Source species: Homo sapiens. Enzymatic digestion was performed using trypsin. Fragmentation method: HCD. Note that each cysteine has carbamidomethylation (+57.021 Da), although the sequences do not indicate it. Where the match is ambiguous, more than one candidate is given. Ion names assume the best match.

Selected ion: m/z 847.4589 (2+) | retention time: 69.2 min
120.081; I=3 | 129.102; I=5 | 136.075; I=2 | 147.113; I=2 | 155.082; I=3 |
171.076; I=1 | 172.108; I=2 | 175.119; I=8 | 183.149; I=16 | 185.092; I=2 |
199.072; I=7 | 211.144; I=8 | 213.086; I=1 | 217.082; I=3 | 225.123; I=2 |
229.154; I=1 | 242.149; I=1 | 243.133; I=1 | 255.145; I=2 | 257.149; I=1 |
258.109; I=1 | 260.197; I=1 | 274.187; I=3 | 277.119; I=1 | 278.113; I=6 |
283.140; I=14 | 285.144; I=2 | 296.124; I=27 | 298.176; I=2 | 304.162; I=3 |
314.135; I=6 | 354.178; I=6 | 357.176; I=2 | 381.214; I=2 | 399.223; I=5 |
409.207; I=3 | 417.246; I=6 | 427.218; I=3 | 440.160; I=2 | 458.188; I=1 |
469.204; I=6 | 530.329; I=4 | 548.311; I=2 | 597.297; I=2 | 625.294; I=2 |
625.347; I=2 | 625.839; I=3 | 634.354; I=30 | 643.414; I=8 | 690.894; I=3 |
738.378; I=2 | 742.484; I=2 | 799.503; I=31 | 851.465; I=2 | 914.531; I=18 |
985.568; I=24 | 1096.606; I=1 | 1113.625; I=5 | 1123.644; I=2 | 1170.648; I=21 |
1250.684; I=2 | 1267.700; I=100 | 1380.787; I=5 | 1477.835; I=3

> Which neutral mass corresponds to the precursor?
M = (m/z − 1.00728) × 2 = 1692.903 Da.

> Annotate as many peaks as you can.
175.119 (y1 +R), 304.162 (y2 +E), 417.246 (y3 +L), 530.329 (y4 +I), 643.414 (y5 +L), 742.484 (y6 +V), 799.503 (y7 +G), 914.531 (y8 +N[+0.9840]), 985.568 (y9 +A), 1113.625 (y10 +Q), 1170.648 (y11 +G), 1267.700 (y12 +P), 634.354 (y12++), 1380.787 (y13 +L), 690.894 (y13++), 1477.835 (y14 +P), 217.082 (b2 +ES), 314.135 (b3 +P), 427.218 (b4 +L), 1096.606 (y10-NH3), 548.311 (y10-H2O++), 1250.684 (y12-NH3), 625.347 (y12-H2O++), 625.839 (y12-NH3++), 199.072 (b2-H2O), 296.124 (b3-H2O), 409.207 (b4-H2O), 399.223 (a4), 155.082 (int(PG)), 183.149 (int(PL-CO)), 185.092 (int(SP)), 211.144 (int(PL)), 225.123 (int(LE-H2O)), 243.133 (int(LE)), 283.140 (int(PGQ)), 298.176 (int(SPL)), 354.178 (int(PGQA)), 469.204 (int(PGQAN[+0.9840]))

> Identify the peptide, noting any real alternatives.
1. ESPLPGQAN[+0.9840]GVLILER (0.99)

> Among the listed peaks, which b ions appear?
b2, b3 and b4.

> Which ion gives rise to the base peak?
Assignment for m/z 1267.700: y12, i.e. the last 12 residues (PGQANGVLILER), charge 1+.

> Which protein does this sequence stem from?
Tumor protein p63-regulated gene 1-like protein (TPRG1L, Q5T0D9), residues 226 to 241.